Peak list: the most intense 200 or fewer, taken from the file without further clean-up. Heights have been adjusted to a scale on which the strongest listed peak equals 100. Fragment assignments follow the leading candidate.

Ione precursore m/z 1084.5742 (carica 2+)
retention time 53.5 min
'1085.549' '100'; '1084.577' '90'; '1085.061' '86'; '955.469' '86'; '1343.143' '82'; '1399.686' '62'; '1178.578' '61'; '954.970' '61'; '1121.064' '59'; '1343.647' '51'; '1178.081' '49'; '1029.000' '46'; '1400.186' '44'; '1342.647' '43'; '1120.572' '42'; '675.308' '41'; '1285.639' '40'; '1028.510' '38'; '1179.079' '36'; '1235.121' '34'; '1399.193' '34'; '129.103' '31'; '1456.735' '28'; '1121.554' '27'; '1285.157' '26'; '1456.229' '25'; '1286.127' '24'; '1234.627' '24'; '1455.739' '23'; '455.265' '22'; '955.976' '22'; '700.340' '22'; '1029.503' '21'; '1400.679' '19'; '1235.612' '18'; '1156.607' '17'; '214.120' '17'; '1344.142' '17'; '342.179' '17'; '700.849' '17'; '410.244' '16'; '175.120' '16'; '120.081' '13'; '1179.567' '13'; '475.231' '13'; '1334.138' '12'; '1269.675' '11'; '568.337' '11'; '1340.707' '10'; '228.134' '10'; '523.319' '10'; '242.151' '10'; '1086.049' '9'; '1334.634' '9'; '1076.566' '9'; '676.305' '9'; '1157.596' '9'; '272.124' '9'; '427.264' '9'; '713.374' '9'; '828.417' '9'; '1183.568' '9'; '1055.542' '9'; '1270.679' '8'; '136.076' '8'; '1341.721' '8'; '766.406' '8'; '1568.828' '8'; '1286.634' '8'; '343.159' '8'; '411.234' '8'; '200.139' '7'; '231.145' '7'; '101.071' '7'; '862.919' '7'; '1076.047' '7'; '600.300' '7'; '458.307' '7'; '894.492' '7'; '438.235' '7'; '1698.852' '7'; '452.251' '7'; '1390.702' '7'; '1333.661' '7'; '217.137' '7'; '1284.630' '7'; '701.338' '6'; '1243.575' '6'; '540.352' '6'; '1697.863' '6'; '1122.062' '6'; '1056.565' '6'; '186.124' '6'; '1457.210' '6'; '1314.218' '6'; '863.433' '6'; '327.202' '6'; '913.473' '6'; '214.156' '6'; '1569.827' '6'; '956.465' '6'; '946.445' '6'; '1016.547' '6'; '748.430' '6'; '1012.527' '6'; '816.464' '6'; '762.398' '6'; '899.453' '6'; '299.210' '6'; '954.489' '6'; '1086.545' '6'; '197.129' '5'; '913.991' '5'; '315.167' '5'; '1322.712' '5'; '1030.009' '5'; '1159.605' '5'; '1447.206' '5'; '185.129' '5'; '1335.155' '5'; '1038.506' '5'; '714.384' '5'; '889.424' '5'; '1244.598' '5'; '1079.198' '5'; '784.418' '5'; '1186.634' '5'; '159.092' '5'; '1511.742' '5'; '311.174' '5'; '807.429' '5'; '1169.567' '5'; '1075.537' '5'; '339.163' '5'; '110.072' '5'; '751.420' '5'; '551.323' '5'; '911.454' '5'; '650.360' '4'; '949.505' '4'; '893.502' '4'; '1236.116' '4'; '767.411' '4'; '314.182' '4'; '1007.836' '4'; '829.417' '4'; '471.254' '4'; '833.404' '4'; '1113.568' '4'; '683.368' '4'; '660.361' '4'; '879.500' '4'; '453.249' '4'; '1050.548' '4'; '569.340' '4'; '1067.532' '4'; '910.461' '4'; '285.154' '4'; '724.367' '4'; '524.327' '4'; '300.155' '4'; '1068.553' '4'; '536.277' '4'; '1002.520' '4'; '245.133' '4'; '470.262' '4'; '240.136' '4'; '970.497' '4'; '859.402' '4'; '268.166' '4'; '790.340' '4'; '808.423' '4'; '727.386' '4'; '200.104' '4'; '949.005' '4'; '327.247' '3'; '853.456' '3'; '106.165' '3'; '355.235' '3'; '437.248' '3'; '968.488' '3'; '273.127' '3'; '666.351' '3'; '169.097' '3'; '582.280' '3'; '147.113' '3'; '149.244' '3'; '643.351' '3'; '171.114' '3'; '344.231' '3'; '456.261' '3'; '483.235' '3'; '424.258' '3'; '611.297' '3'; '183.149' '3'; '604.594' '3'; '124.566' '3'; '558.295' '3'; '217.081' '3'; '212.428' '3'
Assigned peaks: 175.120 -> y1; 458.307 -> y4; 660.361 -> y6; 807.429 -> y7; 954.489 -> y8; 1055.542 -> y9; 1156.607 -> y10; 1269.675 -> y11; 1340.707 -> y12; 1455.739 -> y13; 1568.828 -> y14; 1697.863 -> y15; 913.473 -> y16^2+; 949.005 -> y17^2+; 272.124 -> b3; 343.159 -> b4; 471.254 -> b5; 600.300 -> b6; 713.374 -> b7; 828.417 -> b8; 899.453 -> b9; 1012.527 -> b10; 1113.568 -> b11; 1038.506 -> y9-NH3; 1322.712 -> y12-H2O; 582.280 -> b6-H2O; 129.103 -> a2; 315.167 -> a4; 1075.537 -> parent-H2O^2+; 1076.047 -> parent-NH3^2+; 120.081 -> imm(F); 273.127 -> b3 13C; 714.384 -> b7 13C; 829.417 -> b8 13C; 949.505 -> y17^2+ 13C; 1270.679 -> y11 13C; 1341.721 -> y12 13C; 1456.735 -> y13 13C; 1569.827 -> y14 13C; 1698.852 -> y15 13C
Assignment: GVDAKELDALTTFFSDALVR (almost certain)
PTMs: none
Molecular formula: C97H154N24O32
Mass error: +8.2 ppm
Cleavages seen: 14 of 19
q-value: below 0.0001
From protein: Lipoprotein, putative (DVU_3249, Q726B6)
Species: Nitratidesulfovibrio vulgaris
Precursor neutral mass: 2167.134 Da
Order not fixed by the main ion series: G1-D3, S15-D16, A17-V19

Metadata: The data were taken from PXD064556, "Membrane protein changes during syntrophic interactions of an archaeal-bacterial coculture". Species in the dataset: Nitratidesulfovibrio vulgaris str. Hildenborough and Methanococcus maripaludis S2. Conditions of this sample: material: whole cells; medium: CCMA medium, anaerobic, 37 °C; time: stationary phase. Protein cleavage by trypsin. Instrument: Orbitrap Exploris 480; fragmentation: HCD.